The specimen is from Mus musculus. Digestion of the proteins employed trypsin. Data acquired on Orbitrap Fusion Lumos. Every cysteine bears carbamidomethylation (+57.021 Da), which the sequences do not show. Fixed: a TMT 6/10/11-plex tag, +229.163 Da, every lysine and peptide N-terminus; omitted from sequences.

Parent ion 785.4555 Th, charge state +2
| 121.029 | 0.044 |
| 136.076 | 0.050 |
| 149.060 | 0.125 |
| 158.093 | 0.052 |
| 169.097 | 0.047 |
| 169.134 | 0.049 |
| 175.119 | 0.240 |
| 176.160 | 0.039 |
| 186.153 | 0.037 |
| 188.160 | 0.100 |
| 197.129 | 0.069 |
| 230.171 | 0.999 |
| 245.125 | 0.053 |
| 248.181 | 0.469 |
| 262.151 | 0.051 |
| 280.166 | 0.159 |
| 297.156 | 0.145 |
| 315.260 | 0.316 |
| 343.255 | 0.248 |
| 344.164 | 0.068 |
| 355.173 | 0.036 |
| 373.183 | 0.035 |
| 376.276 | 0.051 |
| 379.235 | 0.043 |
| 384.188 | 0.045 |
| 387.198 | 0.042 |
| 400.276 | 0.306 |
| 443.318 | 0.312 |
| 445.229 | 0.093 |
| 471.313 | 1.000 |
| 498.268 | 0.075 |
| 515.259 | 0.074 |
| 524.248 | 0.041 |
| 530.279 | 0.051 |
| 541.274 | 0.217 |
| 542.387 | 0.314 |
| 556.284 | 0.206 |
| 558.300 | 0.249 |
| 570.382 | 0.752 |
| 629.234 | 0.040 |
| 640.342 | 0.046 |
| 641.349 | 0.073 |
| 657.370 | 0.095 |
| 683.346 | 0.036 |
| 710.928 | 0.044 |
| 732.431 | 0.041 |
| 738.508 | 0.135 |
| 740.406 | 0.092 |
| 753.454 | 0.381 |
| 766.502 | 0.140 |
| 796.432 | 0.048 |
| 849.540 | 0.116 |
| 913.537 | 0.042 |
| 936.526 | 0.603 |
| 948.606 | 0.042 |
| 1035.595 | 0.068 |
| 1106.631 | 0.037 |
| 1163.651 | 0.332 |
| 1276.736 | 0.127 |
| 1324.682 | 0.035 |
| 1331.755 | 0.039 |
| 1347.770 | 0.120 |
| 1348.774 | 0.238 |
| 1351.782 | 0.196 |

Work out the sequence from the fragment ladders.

The 2+ precursor at m/z 785.4555 corresponds to a neutral mass of 1568.896 Da.

The y-ion series, read from the C-terminus, with a start of 19.018 (water plus a proton):
y1 175.119: +156.101 = R
y2 262.151: +87.032 = S
y 558.300: +296.149 = residues not identified by this step
y 657.370: +99.070 = V
Remaining mass between the last y ion and MH+: 912.53 = residues not identified by this step

The b-ion series, read from the N-terminus, with a start of 1.007 (one proton):
b1 343.255: +342.248 = L/I with the terminal +229.16
b2 400.276: +57.021 = G
b3 471.313: +71.037 = A
b4 570.382: +99.069 = V
b6 766.502: +196.120 = a gap that could be P + V
b7 913.537: +147.035 = M(+15.99)

So far the sequence reads LGAV[gap 196.120]M[Oxidation]V[gap 296.149]SR, with masses in place of the unread parts. L stands for leucine or isoleucine, which have the same mass.

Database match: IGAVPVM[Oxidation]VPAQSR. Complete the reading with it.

PV weighs 196.121, for the gap of 196.120.
PAQ weighs 296.148, for the gap of 296.149.
The whole peptide comes to 1568.891 Da, against 1568.896 measured.

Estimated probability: 0.99
Peak assignments: 158.09 y1-NH3, 175.12 y1, 230.17 whole tag, 245.13 y2-NH3, 262.15 y2, 297.16 int PAQ, 315.26 a1, 343.26 b1, 344.16 int PVM[Oxidation], 373.18 y3-NH3, 384.19 int PAQS, 400.28 b2, 443.32 a3, 471.31 b3, 541.27 y5-NH3, 542.39 a4, 558.30 y5, 570.38 b4, 640.34 y6-NH3, 657.37 y6, 738.51 a6, 740.41 y7-CH4SO, 753.45 precursor-CH4SO++, 766.50 b6, 849.54 b7-CH4SO, 913.54 b7, 936.53 y9-CH4SO, 948.61 b8-CH4SO, 1035.60 y10-CH4SO, 1106.63 y11-CH4SO, 1163.65 y12-CH4SO